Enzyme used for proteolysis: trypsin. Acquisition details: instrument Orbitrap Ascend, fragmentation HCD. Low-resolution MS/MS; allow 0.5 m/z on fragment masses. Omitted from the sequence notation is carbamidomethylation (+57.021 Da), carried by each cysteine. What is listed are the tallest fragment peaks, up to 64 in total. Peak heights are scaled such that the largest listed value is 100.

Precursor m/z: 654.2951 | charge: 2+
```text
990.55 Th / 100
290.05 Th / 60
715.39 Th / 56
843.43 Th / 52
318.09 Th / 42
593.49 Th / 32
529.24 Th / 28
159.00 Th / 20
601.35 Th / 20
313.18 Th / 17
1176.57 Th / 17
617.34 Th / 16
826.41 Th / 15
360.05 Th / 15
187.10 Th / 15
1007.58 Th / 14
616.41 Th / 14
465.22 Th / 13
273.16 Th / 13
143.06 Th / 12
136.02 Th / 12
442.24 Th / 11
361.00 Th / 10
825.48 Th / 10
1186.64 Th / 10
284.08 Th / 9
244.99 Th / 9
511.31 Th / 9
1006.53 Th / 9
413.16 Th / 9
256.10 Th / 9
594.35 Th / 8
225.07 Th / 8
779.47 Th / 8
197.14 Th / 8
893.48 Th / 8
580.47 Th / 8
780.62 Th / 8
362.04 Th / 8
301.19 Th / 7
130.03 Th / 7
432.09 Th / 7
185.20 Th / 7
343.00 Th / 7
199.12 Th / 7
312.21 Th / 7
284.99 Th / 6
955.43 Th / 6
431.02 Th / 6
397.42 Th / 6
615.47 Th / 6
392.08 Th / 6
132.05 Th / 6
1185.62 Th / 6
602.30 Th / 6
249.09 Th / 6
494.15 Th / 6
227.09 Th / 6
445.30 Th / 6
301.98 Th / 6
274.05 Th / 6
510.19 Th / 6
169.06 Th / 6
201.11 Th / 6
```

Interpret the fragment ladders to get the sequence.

In neutral form, the 2+ precursor at m/z 654.2951 has a mass of 1306.576 Da.

y series, C-terminal residue first, counted from water plus a proton (19.018):
y(n) 185.20: +166.18 = a gap that this step does not resolve
y(n) 313.18: +127.98 = K/Q
y(n) 442.24: +129.06 = E
y(n) 529.24: +87.00 = S
y(n) 715.39: +186.15 = W
y(n) 843.43: +128.04 = K/Q
y(n) 990.55: +147.12 = F
y(n) 1176.57: +186.02 = W
MH+ minus the last y ion: 131.01 = M

b series, N-terminal residue first, counted from a proton (1.007):
b2 318.09: +317.08 = a gap, perhaps M + W
b3 465.22: +147.13 = F
b5 779.47: +314.25 = a gap, perhaps K/Q + W

The steps fix MWF(K/Q)WSE(K/Q)(166.18 Da), where a mass stands for residues that they leave open.

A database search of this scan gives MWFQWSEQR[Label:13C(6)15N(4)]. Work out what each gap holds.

- R[Label:13C(6)15N(4)]: calculated 166.109, observed 166.18
Whole peptide: calculated 1306.579 Da, measured 1306.576.

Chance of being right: 99%
Assignments: y7 (990.55) | a2 (290.05) | y5 (715.39) | y6 (843.43) | b2 (318.09) | y4 (529.24) | W immonium (159.00) | y2 (313.18) | y8 (1176.57) | y6-NH3 (826.41) | b3 (465.22) | y3 (442.24) | y6-H2O (825.48) | y4-H2O (511.31) | b5 (779.47) | y1 (185.20)